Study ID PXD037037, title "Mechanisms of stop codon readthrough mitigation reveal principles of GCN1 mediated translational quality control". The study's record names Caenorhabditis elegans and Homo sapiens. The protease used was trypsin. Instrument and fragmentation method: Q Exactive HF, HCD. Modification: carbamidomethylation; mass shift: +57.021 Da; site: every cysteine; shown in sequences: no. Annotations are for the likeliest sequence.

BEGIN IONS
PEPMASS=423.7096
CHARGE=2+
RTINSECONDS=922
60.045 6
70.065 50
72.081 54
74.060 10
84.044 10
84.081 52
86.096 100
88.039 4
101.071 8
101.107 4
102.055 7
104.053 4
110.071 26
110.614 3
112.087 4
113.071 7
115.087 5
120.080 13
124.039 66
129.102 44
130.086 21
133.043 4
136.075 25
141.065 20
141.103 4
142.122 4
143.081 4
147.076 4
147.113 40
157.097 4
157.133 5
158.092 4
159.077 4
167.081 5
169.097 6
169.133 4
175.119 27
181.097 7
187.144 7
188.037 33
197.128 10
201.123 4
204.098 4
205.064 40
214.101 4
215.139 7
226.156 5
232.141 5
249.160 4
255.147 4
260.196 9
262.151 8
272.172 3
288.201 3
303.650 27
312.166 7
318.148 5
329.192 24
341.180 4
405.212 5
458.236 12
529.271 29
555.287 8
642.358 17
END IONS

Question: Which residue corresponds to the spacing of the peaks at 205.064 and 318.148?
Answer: The gap equals 113.084 and corresponds to leucine or isoleucine (L/I), which has a residue mass of 113.084.

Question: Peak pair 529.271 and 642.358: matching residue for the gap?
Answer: Gap of 113.087 observed, consistent with residue mass 113.084 for leucine or isoleucine (L/I).

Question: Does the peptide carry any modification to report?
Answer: Yes; oxidation on M2.

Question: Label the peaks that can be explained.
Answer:
m/z 175.119: y1
m/z 272.172: y2
m/z 329.192: y3
m/z 458.236: y4
m/z 529.271: y5
m/z 642.358: y6
m/z 205.064: b2
m/z 318.148: b3
m/z 158.092: y1-NH3
m/z 255.147: y2-NH3
m/z 312.166: y3-NH3
m/z 141.065: b2-CH4SO
m/z 70.065: immonium P
m/z 84.044: immonium E-H2O
m/z 86.096: immonium L/I
m/z 102.055: immonium E
m/z 104.053: immonium M
m/z 112.087: immonium R-NH3

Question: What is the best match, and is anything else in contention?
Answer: GM(ox)IAEGPR
Reliability: almost certain, 99%

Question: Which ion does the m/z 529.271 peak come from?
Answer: The annotation at m/z 529.271 is y5, which stands for the last 5 residues (AEGPR), charge 1+.